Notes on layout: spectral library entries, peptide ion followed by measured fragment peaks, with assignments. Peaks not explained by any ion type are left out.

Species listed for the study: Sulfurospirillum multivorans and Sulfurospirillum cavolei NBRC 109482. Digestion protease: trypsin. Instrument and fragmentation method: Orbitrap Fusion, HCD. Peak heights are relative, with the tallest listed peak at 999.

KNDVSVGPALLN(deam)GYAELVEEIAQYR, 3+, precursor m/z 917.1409
(136.08 : 556) Y immonium
(175.12 : 257) y1
(185.16 : 102) LV-CO internal
(199.18 : 412) LL-CO internal
(201.09 : 117) AE internal
(201.12 : 154) LN(deam)-CO internal
(207.11 : 223) YA-CO internal
(213.16 : 111) LV internal
(227.18 : 158) LL internal
(229.12 : 134) LN(deam) internal
(235.11 : 680) YA internal
(338.18 : 205) y2
(342.20 : 400) LLN(deam) internal
(457.24 : 117) b4
(466.24 : 246) y3
(537.28 : 507) y4
(643.34 : 299) b6
(650.36 : 356) y5
(700.36 : 129) b7
(779.41 : 406) y6
(868.45 : 252) b9
(908.45 : 999) y7
(981.54 : 327) b10
(1007.52 : 668) y8
(1094.62 : 214) b11
(1120.60 : 368) y9
(1249.64 : 226) y10
(1266.67 : 122) b13
(1320.68 : 243) y11
(1655.79 : 138) y14
Estimated confidence: very likely

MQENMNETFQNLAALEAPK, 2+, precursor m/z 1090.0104
(104.05 : 168) M immonium
(129.10 : 144) y1-H2O
(147.11 : 137) y1
(226.16 : 98) y2-H2O
(243.08 : 137) b2-NH3
(244.09 : 141) EN internal
(244.17 : 999) y2
(246.09 : 87) NM internal
(258.11 : 124) QE internal
(260.11 : 716) b2
(315.20 : 650) y3
(357.12 : 71) ENM-H2O internal
(372.12 : 52) b3-NH3
(372.15 : 100) QEN internal
(375.13 : 140) ENM internal
(389.15 : 300) b3
(426.23 : 98) y4-H2O
(444.25 : 443) y4
(486.17 : 128) b4-NH3
(489.18 : 67) ENMN internal
(503.19 : 396) b4
(557.33 : 506) y5
(617.21 : 77) b5-NH3
(628.37 : 626) y6
(634.23 : 353) b5
(699.40 : 566) y7
(731.25 : 97) b6-NH3
(812.49 : 241) y8
(860.29 : 137) b7-NH3
(877.32 : 162) b7
(926.53 : 491) y9
(961.34 : 69) b8-NH3
(1037.56 : 117) y10-NH3
(1054.59 : 455) y10
(1081.50 : 67) p-NH3^2
(1125.44 : 52) b9
(1201.66 : 616) y11
(1302.71 : 808) y12
(1413.74 : 62) y13-H2O
(1431.75 : 295) y13
(1480.62 : 60) b12
(1528.77 : 75) y14-NH3
(1545.79 : 412) y14
(1676.83 : 129) y15
(1790.88 : 97) y16
(1919.92 : 73) y17
Estimated confidence: near certain

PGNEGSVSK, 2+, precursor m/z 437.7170
(127.09 : 180) a2
(129.10 : 415) y1-H2O
(130.09 : 249) y1-NH3
(147.11 : 307) y1
(155.08 : 314) b2
(172.07 : 28) GN internal
(187.11 : 30) SV internal
(216.13 : 144) y2-H2O
(234.14 : 482) y2
(244.09 : 45) NE internal
(269.12 : 206) b3
(301.11 : 72) GNE internal
(333.21 : 146) y3
(370.17 : 64) a4
(388.15 : 32) NEGS internal
(398.17 : 124) b4
(420.24 : 70) y4
(428.71 : 34) p-H2O^2
(429.20 : 56) p-NH3^2
(455.19 : 56) b5
(477.27 : 262) y5
(524.21 : 78) b6-H2O
(525.19 : 50) b6-NH3
(542.22 : 74) b6
(588.30 : 56) y6-H2O
(606.31 : 169) y6
(623.28 : 39) b7-H2O
(703.33 : 38) y7-NH3
(720.35 : 285) y7
(759.36 : 76) y8-H2O
(760.34 : 71) y8-NH3
(777.37 : 999) y8
Estimated confidence: near certain